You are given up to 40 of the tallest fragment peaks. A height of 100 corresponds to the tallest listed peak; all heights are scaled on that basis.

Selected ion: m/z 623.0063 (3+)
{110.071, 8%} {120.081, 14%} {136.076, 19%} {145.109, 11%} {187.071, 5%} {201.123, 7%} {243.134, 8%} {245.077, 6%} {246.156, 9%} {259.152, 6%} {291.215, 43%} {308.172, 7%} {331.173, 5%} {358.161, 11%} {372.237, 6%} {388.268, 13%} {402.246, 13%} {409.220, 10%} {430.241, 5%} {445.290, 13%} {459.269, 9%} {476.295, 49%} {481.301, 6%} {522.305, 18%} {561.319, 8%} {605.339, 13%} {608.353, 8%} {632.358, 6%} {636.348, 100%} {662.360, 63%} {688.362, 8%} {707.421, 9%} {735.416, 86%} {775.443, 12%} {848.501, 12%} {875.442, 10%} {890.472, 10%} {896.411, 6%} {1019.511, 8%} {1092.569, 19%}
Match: [iTRAQ4plex]-YTLNVLEDLGEGQK[iTRAQ4plex]
Probability: 99%
Alternatives: none in contention
Theoretical neutral mass: 1865.9978 Da; Matched intensity: 81%; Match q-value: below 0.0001; Protein's organism: Mus musculus; Measured neutral mass: 1865.997 Da
What each peak is: 136.076 (imm. Y), 145.109 (whole tag), 187.071 (int. GE), 243.134 (int. LE), 245.077 (int. ED), 291.215 (y1+), 308.172 (b1+), 358.161 (int. LED), 402.246 (y2-NH3+), 409.220 (b2+), 459.269 (y3-NH3+), 476.295 (y3+), 522.305 (b3+), 605.339 (y4+), 608.353 (a4+), 636.348 (b4+), 662.360 (y5+), 707.421 (a5+), 735.416 (b5+), 775.443 (y6+), 848.501 (b6+), 890.472 (y7+), 1019.511 (y8+), 1092.569 (b8+)

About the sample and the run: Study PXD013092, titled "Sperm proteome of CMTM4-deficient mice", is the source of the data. Species of origin: Mus musculus. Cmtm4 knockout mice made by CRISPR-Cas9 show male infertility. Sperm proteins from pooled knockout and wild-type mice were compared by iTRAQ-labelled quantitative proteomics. The proteins had been digested by trypsin. MS used: Q Exactive.